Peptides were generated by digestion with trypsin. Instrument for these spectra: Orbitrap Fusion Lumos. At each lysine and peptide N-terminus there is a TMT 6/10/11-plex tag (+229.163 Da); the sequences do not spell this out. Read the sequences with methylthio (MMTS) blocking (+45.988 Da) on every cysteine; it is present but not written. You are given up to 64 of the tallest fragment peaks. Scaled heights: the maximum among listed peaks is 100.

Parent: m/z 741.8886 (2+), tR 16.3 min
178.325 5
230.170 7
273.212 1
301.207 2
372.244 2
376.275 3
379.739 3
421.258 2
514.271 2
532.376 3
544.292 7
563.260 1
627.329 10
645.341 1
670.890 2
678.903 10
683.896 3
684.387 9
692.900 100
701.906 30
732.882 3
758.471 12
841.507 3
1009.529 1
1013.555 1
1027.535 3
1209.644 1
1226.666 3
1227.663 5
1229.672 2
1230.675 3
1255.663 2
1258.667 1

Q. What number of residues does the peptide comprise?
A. It has 9 residues.

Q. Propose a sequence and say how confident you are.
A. AAGDT[+79.9663]PERK (confident)

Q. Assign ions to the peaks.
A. 230.170 tag ion, 273.212 a1, 301.207 b1, 372.244 b2, 376.275 y1, 379.739 y4++, 421.258 y5-H3PO4++, 532.376 y2, 544.292 b4, 627.329 b5-H3PO4, 692.900 parent-H3PO4++, 732.882 parent-H2O++, 758.471 y4, 841.507 y5-H3PO4, 1009.529 b8-H3PO4, 1013.555 y7-H3PO4